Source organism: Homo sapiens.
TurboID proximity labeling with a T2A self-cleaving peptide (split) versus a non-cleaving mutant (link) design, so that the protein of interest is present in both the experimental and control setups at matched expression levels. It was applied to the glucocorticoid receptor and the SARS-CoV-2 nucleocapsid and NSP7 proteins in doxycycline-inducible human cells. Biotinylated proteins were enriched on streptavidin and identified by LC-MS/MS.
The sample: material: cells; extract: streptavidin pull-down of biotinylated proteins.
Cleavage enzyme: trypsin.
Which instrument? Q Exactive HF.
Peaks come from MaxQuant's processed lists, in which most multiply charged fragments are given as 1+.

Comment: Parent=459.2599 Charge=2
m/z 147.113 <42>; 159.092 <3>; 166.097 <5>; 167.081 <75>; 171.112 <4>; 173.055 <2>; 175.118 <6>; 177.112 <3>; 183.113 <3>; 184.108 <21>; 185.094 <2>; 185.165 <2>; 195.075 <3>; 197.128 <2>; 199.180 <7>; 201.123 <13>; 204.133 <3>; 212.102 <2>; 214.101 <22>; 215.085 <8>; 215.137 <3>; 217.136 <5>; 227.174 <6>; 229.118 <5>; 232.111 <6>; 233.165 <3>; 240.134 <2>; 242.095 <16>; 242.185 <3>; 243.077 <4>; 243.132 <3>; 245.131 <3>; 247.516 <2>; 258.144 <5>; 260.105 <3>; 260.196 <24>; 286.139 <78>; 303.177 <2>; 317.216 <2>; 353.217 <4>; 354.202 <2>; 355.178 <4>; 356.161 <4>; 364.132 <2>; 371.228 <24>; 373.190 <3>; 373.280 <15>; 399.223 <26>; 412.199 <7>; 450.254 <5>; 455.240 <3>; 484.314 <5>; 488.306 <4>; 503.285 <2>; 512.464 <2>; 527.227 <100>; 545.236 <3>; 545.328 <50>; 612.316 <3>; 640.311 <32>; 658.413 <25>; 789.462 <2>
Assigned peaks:
147.113 → y1
171.112 → internal-LG
173.055 → internal-GD
199.180 → internal-LI-28
201.123 → internal-DL-28
217.136 → internal-ML-28
227.174 → internal-LI
229.118 → internal-DL
232.111 → a2
242.095 → b2-18
242.185 → y2-18
243.077 → b2-17
245.131 → internal-ML
260.105 → b2
260.196 → y2
286.139 → internal-LGD
355.178 → b3-18
356.161 → b3-17
373.190 → b3
373.280 → y3
399.223 → internal-LGDL
412.199 → b4-18
450.254 → parent-18^2
488.306 → y4
527.227 → b5-18
545.236 → b5
545.328 → y5
640.311 → b6-18
658.413 → y6
Best candidate: QMLGDLIK (0.99)
Modifications: none
Calculated monoisotopic mass: 916.5052 Da
Explained intensity: 68%
Cleavages seen: 6 of 7
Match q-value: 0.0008
Organism: Homo sapiens
Neutral mass: 916.505 Da
Residues the ladder does not order: Q1-M2